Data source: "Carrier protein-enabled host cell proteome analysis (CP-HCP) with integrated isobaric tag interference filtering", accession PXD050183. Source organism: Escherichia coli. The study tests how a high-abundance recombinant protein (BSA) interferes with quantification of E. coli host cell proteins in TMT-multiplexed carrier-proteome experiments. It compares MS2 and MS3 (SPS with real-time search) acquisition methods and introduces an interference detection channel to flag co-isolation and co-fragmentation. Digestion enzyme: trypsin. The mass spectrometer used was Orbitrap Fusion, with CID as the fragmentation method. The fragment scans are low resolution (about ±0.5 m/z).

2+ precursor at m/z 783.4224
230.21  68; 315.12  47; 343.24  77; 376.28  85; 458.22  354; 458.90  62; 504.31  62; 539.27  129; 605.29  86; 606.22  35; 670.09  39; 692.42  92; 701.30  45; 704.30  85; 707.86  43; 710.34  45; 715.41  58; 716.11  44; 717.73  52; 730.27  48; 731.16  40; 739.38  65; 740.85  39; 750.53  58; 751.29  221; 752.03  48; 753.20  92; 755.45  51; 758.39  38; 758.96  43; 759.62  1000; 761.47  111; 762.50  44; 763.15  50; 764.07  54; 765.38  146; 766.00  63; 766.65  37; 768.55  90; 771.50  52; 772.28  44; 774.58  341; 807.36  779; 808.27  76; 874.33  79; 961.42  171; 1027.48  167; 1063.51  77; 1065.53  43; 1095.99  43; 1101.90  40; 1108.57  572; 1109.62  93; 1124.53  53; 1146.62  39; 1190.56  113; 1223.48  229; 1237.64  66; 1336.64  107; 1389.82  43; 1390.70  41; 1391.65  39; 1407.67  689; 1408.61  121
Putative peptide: [TMT6plex]-IDFSDGYYK[TMT6plex]
Assignment confidence: firm
Modified residues: a TMT 6/10/11-plex tag on the N-terminus and a TMT 6/10/11-plex tag on K9
Molecular formula: C68[13C]8H110N12[15N]2O21
Mass error: +7.9 ppm
Matched intensity: 57%
Backbone bonds with an ion: 7 of 8
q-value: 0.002
From protein: Glutamine-binding periplasmic protein (glnH, P0AEQ5)
Observed mass: 1564.830 Da
Termini: one end was not made by the enzyme
Explained peaks:
  759.62 y4
  807.36 b5
  1108.57 y7
  458.22 b2
  774.58 precursor-18(2+)
  1223.48 y8
  961.42 y6
  1027.48 b7
  539.27 y2
  1190.56 b8
  1109.62 y7 M+1
  692.42 b4
  605.29 b3
  376.28 y1
  874.33 y5
  343.24 b1
  808.27 b5 M+1
  315.12 a1
  606.22 b3 M+1